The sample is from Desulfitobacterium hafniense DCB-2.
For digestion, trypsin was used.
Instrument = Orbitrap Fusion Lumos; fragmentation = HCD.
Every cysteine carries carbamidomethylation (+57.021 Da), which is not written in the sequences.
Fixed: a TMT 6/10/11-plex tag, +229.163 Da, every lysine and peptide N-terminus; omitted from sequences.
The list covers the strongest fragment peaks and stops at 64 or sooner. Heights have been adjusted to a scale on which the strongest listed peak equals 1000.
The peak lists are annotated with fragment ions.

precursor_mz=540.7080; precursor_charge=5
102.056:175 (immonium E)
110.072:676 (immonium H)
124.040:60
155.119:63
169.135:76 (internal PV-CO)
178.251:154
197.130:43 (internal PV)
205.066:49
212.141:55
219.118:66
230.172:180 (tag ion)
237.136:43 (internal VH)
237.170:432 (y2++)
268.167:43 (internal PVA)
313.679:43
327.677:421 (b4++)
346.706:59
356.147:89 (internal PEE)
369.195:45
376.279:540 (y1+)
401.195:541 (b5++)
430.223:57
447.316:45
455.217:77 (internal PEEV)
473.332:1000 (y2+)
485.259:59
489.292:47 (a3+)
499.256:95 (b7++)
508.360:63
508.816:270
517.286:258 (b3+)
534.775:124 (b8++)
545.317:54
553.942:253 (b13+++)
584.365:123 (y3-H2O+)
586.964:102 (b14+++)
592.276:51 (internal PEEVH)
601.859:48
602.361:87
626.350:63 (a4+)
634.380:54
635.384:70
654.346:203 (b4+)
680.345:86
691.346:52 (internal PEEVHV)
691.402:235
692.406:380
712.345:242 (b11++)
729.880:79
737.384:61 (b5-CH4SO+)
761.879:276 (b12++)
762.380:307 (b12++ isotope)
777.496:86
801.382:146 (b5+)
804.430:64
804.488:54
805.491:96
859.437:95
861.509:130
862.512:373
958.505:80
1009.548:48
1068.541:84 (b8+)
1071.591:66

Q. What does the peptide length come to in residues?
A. Peptide length = 20 residues.

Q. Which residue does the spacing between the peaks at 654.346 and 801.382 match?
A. The gap comes to 147.036. The residue that fits is methionine (M) with oxidation, residue mass 147.035.

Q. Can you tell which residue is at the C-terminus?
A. The residue is lysine (K).

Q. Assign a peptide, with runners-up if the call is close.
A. GTEHM[Oxidation]PVAPEEVHVLLIEPK (99%)

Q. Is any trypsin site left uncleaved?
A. The peptide contains none.

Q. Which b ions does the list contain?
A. b3, b4, b5, b7, b8, b11, b12, b13 and b14.

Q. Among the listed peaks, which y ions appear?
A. y1 and y2.